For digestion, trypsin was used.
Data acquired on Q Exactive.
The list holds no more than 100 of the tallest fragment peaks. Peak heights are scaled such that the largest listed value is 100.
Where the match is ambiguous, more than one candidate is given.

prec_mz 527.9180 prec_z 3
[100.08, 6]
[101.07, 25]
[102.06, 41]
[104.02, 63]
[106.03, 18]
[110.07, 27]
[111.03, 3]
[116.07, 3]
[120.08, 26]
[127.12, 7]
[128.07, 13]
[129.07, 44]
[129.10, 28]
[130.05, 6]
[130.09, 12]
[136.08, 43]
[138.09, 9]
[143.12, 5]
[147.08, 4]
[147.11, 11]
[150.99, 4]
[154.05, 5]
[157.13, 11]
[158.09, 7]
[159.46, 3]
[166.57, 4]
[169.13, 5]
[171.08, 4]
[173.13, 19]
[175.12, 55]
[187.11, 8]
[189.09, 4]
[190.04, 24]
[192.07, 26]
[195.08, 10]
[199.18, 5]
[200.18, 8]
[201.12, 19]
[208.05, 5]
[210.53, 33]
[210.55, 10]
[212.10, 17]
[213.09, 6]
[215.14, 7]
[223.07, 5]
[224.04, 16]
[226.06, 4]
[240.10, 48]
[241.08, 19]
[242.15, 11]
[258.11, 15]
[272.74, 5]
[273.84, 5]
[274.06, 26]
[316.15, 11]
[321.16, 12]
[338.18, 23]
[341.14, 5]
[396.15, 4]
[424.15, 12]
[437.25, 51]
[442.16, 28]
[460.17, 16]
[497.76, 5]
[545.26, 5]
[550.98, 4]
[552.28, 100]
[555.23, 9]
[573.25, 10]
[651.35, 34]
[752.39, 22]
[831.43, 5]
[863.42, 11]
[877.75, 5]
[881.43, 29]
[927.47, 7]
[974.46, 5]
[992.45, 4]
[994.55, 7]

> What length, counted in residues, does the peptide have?
A total of 13 residues.

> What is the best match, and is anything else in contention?
* EQSDIQETVDVYR - very strong

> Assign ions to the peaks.
- y1, 175.12
- y2, 338.18
- y3, 437.25
- y4, 552.28
- y5, 651.35
- y6, 752.39
- y7, 881.43
- b2, 258.11
- b4, 460.17
- b5, 573.25
- y1-17, 158.09
- y2-17, 321.16
- y7-18, 863.42
- b2-18, 240.10
- b2-17, 241.08
- b4-18, 442.16
- b5-18, 555.23
- a1, 102.06
- a5, 545.26
- internal TV-28, 173.13
- internal TV, 201.12
- internal IQ, 242.15
- internal SDI, 316.15
- imm(Q), 101.07
- imm(Y), 136.08